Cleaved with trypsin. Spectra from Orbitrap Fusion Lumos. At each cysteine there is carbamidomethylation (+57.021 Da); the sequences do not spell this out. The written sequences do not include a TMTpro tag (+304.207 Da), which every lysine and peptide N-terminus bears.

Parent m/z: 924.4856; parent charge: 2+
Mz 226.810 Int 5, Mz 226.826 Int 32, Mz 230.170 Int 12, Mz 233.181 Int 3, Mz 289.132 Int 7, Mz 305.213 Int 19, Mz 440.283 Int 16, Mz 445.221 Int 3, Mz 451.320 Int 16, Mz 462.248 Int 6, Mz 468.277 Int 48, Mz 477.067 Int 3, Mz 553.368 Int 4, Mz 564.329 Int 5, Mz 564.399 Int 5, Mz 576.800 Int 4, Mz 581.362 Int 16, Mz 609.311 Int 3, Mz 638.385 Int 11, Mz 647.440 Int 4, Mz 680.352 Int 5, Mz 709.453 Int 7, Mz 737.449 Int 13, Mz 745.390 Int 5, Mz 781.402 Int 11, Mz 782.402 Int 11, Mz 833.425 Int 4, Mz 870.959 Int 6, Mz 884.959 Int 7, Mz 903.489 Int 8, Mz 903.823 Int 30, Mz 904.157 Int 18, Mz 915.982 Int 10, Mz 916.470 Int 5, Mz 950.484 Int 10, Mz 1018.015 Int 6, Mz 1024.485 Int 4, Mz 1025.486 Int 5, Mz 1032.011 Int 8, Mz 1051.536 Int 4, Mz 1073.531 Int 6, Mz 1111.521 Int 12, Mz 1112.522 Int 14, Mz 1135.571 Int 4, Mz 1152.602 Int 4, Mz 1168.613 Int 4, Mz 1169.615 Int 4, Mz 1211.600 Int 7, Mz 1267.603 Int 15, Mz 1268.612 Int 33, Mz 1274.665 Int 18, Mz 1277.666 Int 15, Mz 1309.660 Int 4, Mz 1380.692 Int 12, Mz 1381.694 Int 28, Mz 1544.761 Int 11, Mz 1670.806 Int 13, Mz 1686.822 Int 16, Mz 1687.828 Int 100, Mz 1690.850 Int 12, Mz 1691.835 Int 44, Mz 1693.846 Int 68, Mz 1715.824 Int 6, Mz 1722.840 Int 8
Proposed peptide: YIGVSNETAFGVMR
P(correct): 99%
Formula: C76[13C]7H131N19[15N]2O24S
Precursor mass error: -0.3 ppm
Matched intensity: 29%
Cleavages seen: 9 of 13
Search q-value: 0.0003
Precursor neutral mass: 1846.957 Da
Order not shown by the fragments: N6-E7, G11-R14
Annotation:
289.132: y2-17
305.213: cleaved tag
440.283: a1
445.221: y4-17
462.248: y4
468.277: b1
553.368: a2
581.362: b2
609.311: y5
638.385: b3
680.352: y6
709.453: a4
737.449: b4
781.402: y7
782.402: y7 13C
1024.485: y9
1025.486: y9 13C
1111.521: y10
1112.522: y10 13C
1168.613: b8
1169.615: b8 13C
1267.603: y12
1380.692: y13